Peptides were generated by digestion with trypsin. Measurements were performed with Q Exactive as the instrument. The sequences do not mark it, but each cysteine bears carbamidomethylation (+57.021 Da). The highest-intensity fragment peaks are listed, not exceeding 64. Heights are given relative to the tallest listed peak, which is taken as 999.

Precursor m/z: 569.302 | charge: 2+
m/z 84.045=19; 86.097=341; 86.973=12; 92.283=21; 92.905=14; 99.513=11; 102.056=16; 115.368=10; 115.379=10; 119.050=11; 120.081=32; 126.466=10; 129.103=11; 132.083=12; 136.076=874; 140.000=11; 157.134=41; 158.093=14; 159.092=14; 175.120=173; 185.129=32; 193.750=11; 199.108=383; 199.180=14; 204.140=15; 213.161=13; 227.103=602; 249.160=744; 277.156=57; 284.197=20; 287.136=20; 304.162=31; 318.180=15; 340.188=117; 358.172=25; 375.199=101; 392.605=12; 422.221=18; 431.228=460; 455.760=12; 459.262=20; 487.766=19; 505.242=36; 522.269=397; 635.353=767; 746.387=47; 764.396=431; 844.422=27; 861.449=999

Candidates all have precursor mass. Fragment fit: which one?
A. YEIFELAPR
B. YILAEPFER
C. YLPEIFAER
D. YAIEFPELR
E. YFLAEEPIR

Answer: C (YLPEIFAER). How many b and y ions match? 2 for A, 6 for B, 11 for C, 2 for D and 2 for E.

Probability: 99%
Ions assigned: {"y7": 861.449, "imm. Y": 136.076, "y5": 635.353, "a2": 249.160, "internal PE": 227.103, "y7++": 431.228, "y6": 764.396, "y4": 522.269, "internal PE-CO": 199.108, "imm. L/I": 86.097, "y1": 175.120, "internal LPE": 340.188, "y3": 375.199, "b2": 277.156, "y6-H2O": 746.387, "y4-NH3": 505.242, "imm. F": 120.081, "y2": 304.162, "y7-NH3": 844.422, "y3-NH3": 358.172, "y2-NH3": 287.136, "y8++": 487.766, "imm. E-H2O": 84.045, "y7-H2O++": 422.221, "imm. E": 102.056, "y5++": 318.180, "y1-NH3": 158.093}